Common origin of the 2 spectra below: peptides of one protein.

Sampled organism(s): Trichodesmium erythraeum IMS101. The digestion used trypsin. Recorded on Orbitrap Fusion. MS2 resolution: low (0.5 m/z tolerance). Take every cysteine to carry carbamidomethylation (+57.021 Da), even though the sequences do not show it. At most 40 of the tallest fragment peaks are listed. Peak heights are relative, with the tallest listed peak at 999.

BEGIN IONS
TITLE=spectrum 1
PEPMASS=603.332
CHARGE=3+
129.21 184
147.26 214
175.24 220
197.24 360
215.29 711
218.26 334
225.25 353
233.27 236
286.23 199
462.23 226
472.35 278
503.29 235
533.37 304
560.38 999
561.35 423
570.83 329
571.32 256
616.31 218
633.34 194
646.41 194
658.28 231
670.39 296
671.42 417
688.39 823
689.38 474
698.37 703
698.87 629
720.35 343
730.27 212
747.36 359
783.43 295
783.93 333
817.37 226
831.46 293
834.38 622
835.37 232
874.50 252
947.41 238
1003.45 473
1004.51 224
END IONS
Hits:
#1 ELGLGPTHEEVITTIAK, 99%
Peak assignments:
560.38 y16+++
215.29 a2
698.37 y13++
1003.45 y9
218.26 y2
783.93 y15++
570.83 y10++
533.37 y5
874.50 y8
1004.51 y9 iso1
147.26 y1
646.41 y6
129.21 y1-H2O

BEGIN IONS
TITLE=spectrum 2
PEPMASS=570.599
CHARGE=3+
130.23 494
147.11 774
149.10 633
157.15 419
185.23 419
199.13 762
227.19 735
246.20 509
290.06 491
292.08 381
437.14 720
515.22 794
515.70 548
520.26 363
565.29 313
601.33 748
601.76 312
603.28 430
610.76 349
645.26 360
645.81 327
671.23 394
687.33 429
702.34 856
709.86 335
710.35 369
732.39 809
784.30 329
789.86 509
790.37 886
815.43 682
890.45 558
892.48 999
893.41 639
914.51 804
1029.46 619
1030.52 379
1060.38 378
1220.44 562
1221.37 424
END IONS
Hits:
#1 MCEFLHCSATNIVK, 99%
Peak assignments:
892.48 y8
732.39 y7
515.22 y9++
147.11 y1
893.41 y8 iso1
1029.46 y9
246.20 y2
789.86 y13++
292.08 b2
1030.52 y9 iso1
710.35 y12++
645.81 y11++

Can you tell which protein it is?
Proline--tRNA ligase (proS, Q116D3).

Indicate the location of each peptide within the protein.
ELGLGPTHEEVITTIAK (106-122), MCEFLHCSATNIVK (268-281).

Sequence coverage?
31 of 601 residues covered (5%).